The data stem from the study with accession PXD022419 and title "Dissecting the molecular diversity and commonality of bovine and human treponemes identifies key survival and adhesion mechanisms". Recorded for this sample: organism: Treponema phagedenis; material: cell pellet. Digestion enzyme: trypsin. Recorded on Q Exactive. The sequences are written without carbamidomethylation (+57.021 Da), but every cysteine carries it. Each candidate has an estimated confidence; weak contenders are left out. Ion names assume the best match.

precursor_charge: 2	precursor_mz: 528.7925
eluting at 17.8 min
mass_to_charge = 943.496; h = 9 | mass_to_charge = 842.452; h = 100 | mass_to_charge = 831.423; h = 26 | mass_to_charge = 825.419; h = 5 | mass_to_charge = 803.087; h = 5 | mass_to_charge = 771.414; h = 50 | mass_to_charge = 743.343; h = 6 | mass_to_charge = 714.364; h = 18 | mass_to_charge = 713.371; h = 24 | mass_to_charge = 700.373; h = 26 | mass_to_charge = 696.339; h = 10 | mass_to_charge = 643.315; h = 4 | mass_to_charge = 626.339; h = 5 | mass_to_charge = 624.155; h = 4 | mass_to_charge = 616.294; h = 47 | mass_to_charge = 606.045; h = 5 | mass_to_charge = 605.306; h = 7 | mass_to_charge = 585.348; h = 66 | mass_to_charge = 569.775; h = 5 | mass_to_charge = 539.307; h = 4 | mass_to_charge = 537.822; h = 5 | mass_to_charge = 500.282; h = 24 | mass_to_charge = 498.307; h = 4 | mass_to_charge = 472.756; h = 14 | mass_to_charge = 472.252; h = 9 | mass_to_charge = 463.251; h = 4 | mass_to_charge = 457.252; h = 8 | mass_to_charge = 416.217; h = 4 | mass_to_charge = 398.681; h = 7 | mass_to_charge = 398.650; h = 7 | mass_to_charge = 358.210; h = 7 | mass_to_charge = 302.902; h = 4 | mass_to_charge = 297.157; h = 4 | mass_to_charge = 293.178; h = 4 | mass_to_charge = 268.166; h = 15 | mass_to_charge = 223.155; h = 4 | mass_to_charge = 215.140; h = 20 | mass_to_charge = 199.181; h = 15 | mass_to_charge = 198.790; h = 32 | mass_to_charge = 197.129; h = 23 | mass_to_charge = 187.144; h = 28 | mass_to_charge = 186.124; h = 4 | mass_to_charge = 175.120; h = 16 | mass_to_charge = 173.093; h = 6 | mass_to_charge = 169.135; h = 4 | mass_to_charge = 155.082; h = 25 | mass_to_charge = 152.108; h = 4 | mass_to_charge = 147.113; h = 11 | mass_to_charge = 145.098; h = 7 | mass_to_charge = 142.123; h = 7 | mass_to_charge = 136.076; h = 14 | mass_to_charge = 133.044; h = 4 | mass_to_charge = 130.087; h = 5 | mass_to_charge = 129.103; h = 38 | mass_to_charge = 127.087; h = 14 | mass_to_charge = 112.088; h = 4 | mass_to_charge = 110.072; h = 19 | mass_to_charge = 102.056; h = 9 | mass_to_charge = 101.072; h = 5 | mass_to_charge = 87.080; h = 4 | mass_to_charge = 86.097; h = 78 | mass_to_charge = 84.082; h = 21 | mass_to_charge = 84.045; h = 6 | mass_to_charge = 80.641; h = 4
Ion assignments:
147.113: y1
358.210: y3
585.348: y5
293.178: y5++
700.373: y6
771.414: y7
842.452: y8
943.496: y9
472.252: y9++
215.140: b2
129.103: y1-H2O
130.087: y1-NH3
825.419: y8-NH3
463.251: y9-H2O++
197.129: b2-H2O
268.166: b3-H2O
187.144: a2
145.098: internal TA-CO
155.082: internal TA-H2O
173.093: internal TA
84.082: immonium K-NH3
86.097: immonium L/I
112.088: immonium R-NH3
Likeliest peptide: LTAADARPNK
Estimated probability: 99%
Alternative assignments: none
Modified residues: none
Elemental formula: C44H77N15O15
Intensity explained: 57%